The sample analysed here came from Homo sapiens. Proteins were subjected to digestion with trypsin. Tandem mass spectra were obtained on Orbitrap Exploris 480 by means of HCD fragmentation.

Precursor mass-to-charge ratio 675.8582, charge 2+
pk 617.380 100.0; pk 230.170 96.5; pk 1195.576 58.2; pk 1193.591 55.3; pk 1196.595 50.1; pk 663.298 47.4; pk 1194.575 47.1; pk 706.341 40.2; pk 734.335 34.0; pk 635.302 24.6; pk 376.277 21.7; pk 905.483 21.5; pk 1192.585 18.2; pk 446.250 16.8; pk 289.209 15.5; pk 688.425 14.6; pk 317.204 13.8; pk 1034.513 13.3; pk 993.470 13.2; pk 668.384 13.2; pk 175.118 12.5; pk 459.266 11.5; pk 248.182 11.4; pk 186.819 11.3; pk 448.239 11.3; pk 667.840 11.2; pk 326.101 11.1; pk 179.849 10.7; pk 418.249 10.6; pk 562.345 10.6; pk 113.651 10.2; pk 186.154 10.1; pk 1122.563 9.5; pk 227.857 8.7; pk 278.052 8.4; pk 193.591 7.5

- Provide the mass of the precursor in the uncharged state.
  Take the m/z, subtract 1.00728, multiply what remains by 2, and you get 1349.702 Da.

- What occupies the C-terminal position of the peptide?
  It is lysine (K).

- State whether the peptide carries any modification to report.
  Yes, modified as follows: a TMT 6/10/11-plex tag on the N-terminus, carbamidomethylation on C4 and a TMT 6/10/11-plex tag on K9.

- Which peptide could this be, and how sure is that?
  [TMT6plex]-SEGC[Carbamidomethyl]APGSK[TMT6plex]
Confidence in the match: 0.98

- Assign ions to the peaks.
  617.380	y4
230.170	whole tag
663.298	b4
706.341	a5
734.335	b5
635.302	a4
376.277	y1
905.483	y7
446.250	b2
289.209	a1
688.425	y5
317.204	b1
1034.513	y8
418.249	a2